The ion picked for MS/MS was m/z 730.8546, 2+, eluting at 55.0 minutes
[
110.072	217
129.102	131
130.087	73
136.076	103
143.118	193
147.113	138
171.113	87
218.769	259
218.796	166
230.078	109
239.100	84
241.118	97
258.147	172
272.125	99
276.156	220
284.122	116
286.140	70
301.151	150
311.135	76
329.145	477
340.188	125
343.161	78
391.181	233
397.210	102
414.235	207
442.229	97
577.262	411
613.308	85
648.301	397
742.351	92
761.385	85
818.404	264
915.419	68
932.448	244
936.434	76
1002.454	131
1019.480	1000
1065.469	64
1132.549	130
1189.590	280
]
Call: GDVGISNGLAWDEK - 99%
Modifications: none; Molecular formula: C63H97N17O23; Intensity explained: 74%; Observed mass: 1459.695 Da; Residues the ladder does not order: G1-V3
Fragment ions: 129.102 y1-H2O; 130.087 y1-NH3; 143.118 GI-CO internal; 147.113 y1; 171.113 GI internal; 258.147 y2-H2O; 272.125 b3; 276.156 y2; 301.151 a4; 311.135 b4-H2O; 329.145 b4; 391.181 y3; 414.235 a5; 442.229 b5; 577.262 y4; 648.301 y5; 761.385 y6; 818.404 y7; 915.419 y8-NH3; 932.448 y8; 1002.454 y9-NH3; 1019.480 y9; 1132.549 y10; 1189.590 y11

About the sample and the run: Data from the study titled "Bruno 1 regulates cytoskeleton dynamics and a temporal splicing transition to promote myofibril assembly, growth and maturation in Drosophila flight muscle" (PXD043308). Sampled organism(s): Drosophila melanogaster. Recorded for this sample: material: flight muscle. The proteins underwent trypsin digestion. The peptide ions were fragmented by HCD; the mass spectrometer was Q Exactive HF.